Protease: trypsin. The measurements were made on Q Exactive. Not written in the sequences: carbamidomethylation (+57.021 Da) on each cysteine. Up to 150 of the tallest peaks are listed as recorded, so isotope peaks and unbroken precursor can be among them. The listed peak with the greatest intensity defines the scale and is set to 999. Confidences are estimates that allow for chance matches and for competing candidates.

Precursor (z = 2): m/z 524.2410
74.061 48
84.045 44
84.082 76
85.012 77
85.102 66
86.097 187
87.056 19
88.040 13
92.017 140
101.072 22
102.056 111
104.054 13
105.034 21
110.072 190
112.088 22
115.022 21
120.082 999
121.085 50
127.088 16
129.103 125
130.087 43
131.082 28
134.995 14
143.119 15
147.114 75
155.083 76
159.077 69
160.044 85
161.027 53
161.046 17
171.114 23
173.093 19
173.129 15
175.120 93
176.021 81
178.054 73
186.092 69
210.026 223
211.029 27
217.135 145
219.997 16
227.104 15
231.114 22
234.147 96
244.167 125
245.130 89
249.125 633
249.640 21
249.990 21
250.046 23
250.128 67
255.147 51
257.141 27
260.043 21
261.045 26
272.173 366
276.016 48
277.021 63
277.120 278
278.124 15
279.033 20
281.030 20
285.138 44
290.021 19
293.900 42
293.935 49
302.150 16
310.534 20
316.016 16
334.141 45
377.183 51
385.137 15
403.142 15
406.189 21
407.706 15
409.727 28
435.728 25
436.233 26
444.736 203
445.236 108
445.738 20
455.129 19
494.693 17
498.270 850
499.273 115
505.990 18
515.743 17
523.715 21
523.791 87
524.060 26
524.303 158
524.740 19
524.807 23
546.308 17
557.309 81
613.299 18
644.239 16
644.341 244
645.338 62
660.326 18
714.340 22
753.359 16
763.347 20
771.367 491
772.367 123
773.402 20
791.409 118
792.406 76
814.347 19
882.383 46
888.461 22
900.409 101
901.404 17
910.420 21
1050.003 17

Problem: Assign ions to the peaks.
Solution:
175.12	y1
272.17	y2
498.27	y4
249.64	y4++
613.30	y5
714.34	y6
771.37	y7
900.41	y8
277.12	b2
334.14	b3
255.15	y2-NH3
753.36	y7-H2O
377.18	y7-H2O++
249.13	a2
131.08	internal-GT-CO
159.08	internal-GT
227.10	internal-PE
74.06	imm. T
84.05	imm. E-H2O
88.04	imm. D
102.06	imm. E
112.09	imm. R-NH3
120.08	imm. F
121.09	imm. F M+1
278.12	b2 M+1
499.27	y4 M+1
772.37	y7 M+1

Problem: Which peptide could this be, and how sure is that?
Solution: FEGTDPEPR
Estimated confidence: 0.99

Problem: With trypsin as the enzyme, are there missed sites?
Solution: None.